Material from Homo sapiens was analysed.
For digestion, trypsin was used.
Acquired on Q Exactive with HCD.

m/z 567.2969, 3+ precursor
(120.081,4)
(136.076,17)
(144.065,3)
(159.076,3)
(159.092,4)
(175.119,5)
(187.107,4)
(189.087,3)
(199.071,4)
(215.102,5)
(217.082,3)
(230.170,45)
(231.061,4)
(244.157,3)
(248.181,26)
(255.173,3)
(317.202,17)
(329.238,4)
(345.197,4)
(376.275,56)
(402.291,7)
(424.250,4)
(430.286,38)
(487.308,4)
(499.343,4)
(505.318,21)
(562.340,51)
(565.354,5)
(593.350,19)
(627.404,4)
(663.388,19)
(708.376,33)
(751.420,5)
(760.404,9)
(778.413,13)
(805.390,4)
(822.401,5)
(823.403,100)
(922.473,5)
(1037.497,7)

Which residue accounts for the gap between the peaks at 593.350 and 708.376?
Observed 115.026, residue mass 115.027, matched to aspartate (D).

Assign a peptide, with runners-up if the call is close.
(+229.16)-SLYDDVDTGEK(+229.16) - 99%

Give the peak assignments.
823.40 [b5], 376.28 [y1], 562.34 [y3], 230.17 [intact tag], 430.29 [b2], 708.38 [b4], 505.32 [y2], 593.35 [b3], 663.39 [y4], 136.08 [imm(Y)], 317.20 [b1], 778.41 [y5], 760.40 [y5-H2O], 1037.50 [b7], 402.29 [a2], 565.35 [a3], 922.47 [b6], 215.10 [int. DV], 231.06 [int. DD], 187.11 [int. DV-CO], 199.07 [int. DT-H2O], 487.31 [y2-H2O], 805.39 [b5-H2O], 244.16 [y2-H2O++], 159.08 [int. TG], 189.09 [int. DT-CO], 217.08 [int. DT]

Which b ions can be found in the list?
b1, b2, b3, b4, b5, b6 and b7.

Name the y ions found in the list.
y1, y2, y3, y4 and y5.